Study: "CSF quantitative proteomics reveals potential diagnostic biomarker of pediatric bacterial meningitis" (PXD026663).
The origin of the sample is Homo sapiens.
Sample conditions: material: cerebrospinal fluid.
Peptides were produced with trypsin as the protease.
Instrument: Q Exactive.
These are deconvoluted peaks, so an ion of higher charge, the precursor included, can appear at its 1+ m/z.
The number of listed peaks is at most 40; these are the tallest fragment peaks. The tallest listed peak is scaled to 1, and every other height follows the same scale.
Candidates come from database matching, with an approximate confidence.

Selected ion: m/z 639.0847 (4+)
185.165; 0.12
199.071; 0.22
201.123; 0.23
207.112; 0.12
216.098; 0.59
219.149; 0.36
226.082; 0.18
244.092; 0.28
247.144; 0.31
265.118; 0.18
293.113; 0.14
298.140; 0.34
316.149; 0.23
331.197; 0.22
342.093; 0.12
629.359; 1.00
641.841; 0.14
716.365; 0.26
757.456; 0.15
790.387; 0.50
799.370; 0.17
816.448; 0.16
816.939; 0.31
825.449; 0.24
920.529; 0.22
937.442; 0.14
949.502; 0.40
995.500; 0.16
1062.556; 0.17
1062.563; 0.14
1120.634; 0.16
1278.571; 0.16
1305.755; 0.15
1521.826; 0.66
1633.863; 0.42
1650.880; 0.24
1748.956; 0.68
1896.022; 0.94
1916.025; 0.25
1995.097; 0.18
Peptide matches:
- NEDSLVFVQTDK[Carbamidomethyl]SIYKPGQTVK (confidence 0.80)
- NEDSLVFVQTD[Carbamidomethyl]KSIYKPGQTVK (confidence 0.10)
Source protein: Alpha-2-macroglobulin (A2M, P01023)
Location: 124-145
Neutral mass: 2552.310 Da
Peaks accounted for for the first candidate: {"629.36": "y6", "757.46": "y7", "920.53": "y8", "1120.63": "y10", "1305.76": "y11", "1521.83": "y13", "825.45": "y14^2", "1748.96": "y15", "1896.02": "y16", "1995.10": "y17", "244.09": "b2", "816.45": "y14-18^2", "816.94": "y14-17^2", "226.08": "b2-18", "342.09": "b3-17", "216.10": "a2", "201.12": "int. SL", "219.15": "int. VF-28", "247.14": "int. VF", "298.14": "int. DSL-18", "316.15": "int. DSL"}